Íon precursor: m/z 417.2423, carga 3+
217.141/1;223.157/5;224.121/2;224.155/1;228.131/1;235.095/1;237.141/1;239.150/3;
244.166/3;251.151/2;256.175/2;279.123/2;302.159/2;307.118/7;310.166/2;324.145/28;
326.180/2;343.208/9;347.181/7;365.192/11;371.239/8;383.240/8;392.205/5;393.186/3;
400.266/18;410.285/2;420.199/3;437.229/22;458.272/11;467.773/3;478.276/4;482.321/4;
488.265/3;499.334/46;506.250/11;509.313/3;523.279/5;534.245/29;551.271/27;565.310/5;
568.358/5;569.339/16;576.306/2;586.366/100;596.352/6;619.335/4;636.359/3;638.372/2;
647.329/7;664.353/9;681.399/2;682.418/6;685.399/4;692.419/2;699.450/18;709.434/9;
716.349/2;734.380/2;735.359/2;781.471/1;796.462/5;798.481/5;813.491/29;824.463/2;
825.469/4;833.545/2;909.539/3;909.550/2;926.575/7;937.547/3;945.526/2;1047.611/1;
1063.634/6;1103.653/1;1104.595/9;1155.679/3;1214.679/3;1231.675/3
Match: WHLNLSVRPK (0.99)
Modified residues: none; Formula: C58H92N18O13; Monoisotopic mass: 1248.7091 Da; Intensity explained: 71%; Order not fixed by the main ion series: P9-K10
Fragment annotation:
* 586.366 = y5
* 499.334 = y4
* 534.245 = b4-17
* 813.491 = y7
* 324.145 = b2
* 551.271 = b4
* 437.229 = b3
* 400.266 = y3
* 699.450 = y6
* 569.339 = y5-17
* 365.192 = int(HLN)
* 664.353 = b5
* 343.208 = int(SVR)
* 383.240 = y3-17
* 926.575 = y8
* 647.329 = b5-17
* 1063.634 = y9
* 682.418 = y6-17
* 568.358 = y5-18
* 796.462 = y7-17
* 523.279 = a4
* 478.276 = int(HLNL)
* 636.359 = a5
* 244.166 = y2
* 251.151 = int(HL)
* 256.175 = int(VR)
* 909.550 = y8-17

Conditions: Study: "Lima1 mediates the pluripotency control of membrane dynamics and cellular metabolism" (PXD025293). This one is from Mus musculus. Recorded for this sample: treatment: proximity-dependent biotinylation of Lima1 interactors; extract: anti-biotin antibody enrichment of biotinylated peptides. enzyme=trypsin. Run on timsTOF Pro. Multiply charged fragments may be listed at their singly charged m/z, since the data were charge-deconvoluted.